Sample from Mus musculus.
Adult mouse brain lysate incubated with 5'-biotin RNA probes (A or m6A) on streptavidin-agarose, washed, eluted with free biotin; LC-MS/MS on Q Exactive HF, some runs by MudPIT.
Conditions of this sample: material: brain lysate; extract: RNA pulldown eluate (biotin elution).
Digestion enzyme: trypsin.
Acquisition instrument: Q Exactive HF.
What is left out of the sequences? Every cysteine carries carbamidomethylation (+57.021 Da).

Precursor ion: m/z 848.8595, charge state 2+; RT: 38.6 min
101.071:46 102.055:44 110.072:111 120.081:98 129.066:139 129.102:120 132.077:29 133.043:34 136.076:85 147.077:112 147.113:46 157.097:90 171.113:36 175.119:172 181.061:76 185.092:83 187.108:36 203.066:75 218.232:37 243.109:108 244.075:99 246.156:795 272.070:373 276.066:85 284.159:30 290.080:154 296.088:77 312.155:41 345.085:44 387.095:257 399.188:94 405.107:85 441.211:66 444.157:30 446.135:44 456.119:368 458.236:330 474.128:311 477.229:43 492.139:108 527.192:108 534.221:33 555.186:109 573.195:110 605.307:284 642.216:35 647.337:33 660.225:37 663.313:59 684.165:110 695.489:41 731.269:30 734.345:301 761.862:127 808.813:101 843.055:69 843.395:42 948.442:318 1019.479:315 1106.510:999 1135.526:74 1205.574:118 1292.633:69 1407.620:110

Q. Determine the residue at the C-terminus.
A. That is arginine (R).

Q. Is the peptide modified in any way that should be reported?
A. No, nothing to report.

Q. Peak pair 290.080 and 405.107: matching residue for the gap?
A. Difference 115.027, in line with aspartate (D) (residue mass 115.027).

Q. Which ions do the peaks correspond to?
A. 175.119 y1, 246.156 y2, 458.236 y4, 605.307 y5, 734.345 y6, 948.442 y8, 1019.479 y9, 1106.510 y10, 1205.574 y11, 290.080 b2, 405.107 b3, 492.139 b4, 441.211 y4-NH3, 272.070 b2-H2O, 387.095 b3-H2O, 474.128 b4-H2O, 573.195 b5-H2O, 660.225 b6-H2O, 731.269 b7-H2O, 102.055 a1, 171.113 int(AV), 187.108 int(SV), 203.066 int(DS), 276.066 int(CD), 120.081 imm. F, 133.043 imm. C(cam)

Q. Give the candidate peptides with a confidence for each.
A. ECDSVSAVDEFPDAR 99%
Likely co-fragmented peptide: SPVDYGTSAGVWSQDK (2+), giving 147.113 y1, 185.092 b2, 284.159 b3, 399.188 b4, 477.229 y4, 663.313 y5